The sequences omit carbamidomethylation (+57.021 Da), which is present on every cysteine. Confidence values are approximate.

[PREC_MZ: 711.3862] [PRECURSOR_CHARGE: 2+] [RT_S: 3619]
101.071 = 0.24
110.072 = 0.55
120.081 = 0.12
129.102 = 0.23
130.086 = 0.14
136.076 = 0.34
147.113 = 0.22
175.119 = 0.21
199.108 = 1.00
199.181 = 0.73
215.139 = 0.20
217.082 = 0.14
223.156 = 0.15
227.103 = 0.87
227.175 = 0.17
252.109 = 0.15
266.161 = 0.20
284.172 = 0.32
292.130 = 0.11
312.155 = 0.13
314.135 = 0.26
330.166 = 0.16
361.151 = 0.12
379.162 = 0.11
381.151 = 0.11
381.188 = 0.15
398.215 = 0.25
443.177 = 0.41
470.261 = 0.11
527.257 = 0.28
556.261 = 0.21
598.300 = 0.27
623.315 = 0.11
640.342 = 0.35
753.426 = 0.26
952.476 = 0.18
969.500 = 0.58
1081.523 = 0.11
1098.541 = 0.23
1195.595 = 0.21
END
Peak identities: y1 (147.11), y2 (284.17), y3 (398.22), y4 (527.26), y5 (640.34), y6 (753.43), y8 (969.50), y9 (1098.54), y10 (1195.60), y10^2+ (598.30), b2 (227.18), y1-H2O (129.10), y1-NH3 (130.09), y2-H2O (266.16), y3-NH3 (381.19), y5-NH3 (623.32), y8-NH3 (952.48), y9-NH3 (1081.52), a2 (199.18), int PE-CO (199.11), int ES (217.08), int PE (227.10), int NH (252.11), int SEI-H2O (312.16), int PES (314.14), int SEI (330.17), int ENH (381.15), int PESE (443.18), int IIEN (470.26), int PESEI (556.26), imm H (110.07)
Proposed sequence: ILPESEIIENHK
Posterior probability: 99%
Mods: none | Monoisotopic mass: 1420.7562 Da | Precursor mass error: +1.2 ppm | Share of listed intensity explained: 85% | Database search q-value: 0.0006 | Residues the ladder does not order: S5-E6

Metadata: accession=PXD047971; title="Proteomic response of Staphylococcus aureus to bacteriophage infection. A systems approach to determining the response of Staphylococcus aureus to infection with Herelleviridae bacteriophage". The biological material was derived from Staphylococcus aureus. The protein sample was treated with trypsin for digestion. Recorded on Q Exactive HF.